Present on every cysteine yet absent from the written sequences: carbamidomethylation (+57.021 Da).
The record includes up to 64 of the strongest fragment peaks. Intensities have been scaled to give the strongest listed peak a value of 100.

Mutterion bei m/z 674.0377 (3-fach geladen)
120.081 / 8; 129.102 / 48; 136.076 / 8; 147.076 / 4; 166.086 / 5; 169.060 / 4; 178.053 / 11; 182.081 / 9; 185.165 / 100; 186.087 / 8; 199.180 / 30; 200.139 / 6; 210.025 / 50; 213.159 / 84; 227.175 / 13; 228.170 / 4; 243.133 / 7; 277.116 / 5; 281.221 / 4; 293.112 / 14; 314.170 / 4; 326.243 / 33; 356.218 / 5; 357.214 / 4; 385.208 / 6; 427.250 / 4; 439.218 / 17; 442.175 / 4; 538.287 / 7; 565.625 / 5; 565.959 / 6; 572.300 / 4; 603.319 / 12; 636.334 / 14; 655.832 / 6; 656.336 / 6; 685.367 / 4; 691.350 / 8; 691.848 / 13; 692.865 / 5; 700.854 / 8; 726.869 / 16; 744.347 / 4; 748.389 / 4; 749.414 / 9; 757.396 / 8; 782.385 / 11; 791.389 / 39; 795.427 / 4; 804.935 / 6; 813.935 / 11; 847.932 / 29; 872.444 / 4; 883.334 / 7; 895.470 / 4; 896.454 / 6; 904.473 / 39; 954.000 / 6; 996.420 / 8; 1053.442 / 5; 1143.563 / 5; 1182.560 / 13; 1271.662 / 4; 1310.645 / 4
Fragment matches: 185.165 a2 | 213.159 b2 | 791.389 y14^2 | 904.473 y16^2 | 326.243 b3 | 199.180 LI-28 internal | 847.932 y15^2 | 439.218 y3 | 726.869 y13^2 | 293.112 y2-18 | 227.175 LI internal | 1182.560 y10 | 691.848 y12^2 isotope | 603.319 y16^3 | 782.385 y14-18^2 | 182.081 y1 | 691.350 y12^2 | 136.076 imm Y | 243.133 IE internal | 538.287 y4 | 656.336 y11^2 isotope | 200.139 AK internal | 565.959 y15^3 isotope | 655.832 y11^2 | 954.000 y17^2 | 385.208 IEAA internal | 356.218 LIE internal | 565.625 y15^3 | 357.214 KEV internal | 314.170 IEA internal | 1310.645 y11 | 895.470 y16-18^2 | 228.170 VK internal | 795.427 y6
Sequence: LVLIEAAKSGNEKEVKEY
Estimated probability: 99%
Modifications: none
Formula: C90H150N22O30
Monoisotopic mass: 2019.0888 Da
Intensity explained: 68%
Bond coverage: 12 of 17
Protein: Catenin alpha-2 (CTNNA2, P26232)
Organism: Homo sapiens

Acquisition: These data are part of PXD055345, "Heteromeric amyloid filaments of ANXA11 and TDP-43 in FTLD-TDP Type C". The sample was obtained from Homo sapiens. Sample details: material: prefrontal cortex, sarkosyl-insoluble filament extract; clinical group: FTLD-TDP type C; extract: sarkosyl-insoluble, chymotrypsin digest; fraction: 3. Enzyme: chymotrypsin. Acquired on Q Exactive Plus with HCD.